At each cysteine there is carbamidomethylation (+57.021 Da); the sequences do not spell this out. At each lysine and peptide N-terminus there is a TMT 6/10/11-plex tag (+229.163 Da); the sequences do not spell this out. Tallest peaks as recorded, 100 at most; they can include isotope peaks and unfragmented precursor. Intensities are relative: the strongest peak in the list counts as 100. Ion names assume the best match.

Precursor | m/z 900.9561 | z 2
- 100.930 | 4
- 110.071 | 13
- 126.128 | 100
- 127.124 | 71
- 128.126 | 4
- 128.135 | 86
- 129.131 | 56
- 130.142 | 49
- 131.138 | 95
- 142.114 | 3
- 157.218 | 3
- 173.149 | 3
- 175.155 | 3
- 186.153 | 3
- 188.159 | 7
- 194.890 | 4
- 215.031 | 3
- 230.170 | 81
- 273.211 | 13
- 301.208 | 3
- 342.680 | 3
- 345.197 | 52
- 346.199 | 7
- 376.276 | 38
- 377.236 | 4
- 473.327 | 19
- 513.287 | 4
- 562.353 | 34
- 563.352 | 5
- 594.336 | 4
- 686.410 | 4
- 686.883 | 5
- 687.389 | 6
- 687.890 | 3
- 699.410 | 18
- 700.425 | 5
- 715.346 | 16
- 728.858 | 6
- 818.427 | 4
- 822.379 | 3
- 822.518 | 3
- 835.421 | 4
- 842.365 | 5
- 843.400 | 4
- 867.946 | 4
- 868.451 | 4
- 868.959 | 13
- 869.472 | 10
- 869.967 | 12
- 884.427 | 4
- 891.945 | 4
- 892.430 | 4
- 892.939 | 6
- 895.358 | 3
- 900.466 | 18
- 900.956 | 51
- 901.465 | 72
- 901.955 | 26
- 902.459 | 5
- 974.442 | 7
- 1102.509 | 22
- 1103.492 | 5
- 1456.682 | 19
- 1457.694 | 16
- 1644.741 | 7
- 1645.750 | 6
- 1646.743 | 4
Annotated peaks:
m/z 376.28: y1 +K
m/z 562.35: y2 +W
m/z 699.41: y3 +H
m/z 728.86: y10 2+
m/z 345.20: b1 +D
m/z 513.29: b3 +PA
m/z 715.35: b5 +SD
m/z 843.40: b6 +Q
m/z 974.44: b7 +M
m/z 1102.51: b8 +Q
m/z 891.95: p-H2O 2+
m/z 900.96: p 2+
m/z 110.07: imm. H
m/z 230.17: whole tag
m/z 126.13: reporter
m/z 127.12: reporter
m/z 128.13: reporter
m/z 128.14: reporter
m/z 129.13: reporter
m/z 130.14: reporter
m/z 131.14: reporter
m/z 346.20: b1 13C
m/z 563.35: y2 13C
m/z 901.47: p 2+ 13C
Suggested sequence: DPASDQMQHWK
Certainty: 0.99
Mods: only the fixed ones | Monoisotopic mass: 1799.9030 Da | Mass error: -3.0 ppm | Explained intensity: 75% | Bond coverage: 8 of 10 | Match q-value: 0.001 | Protein match: Catalase (CAT, P04040) | Protein positions: 6-16 | Species: Homo sapiens | Order not fixed by the main ion series: P2-A3, S4-D5

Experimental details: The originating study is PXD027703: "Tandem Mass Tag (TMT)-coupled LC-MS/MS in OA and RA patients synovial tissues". The sample comes from Homo sapiens. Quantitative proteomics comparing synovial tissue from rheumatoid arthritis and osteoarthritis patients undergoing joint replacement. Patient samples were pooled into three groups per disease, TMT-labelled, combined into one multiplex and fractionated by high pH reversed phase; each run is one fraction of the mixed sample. Experimental condition: run type: fraction series; material: synovial tissue; mixed groups: rheumatoid arthritis pools and osteoarthritis pools; extract: high pH reversed-phase peptide fraction. Peptides were generated by digestion with trypsin. The instrument in this experiment was Q Exactive; ions were fragmented by HCD.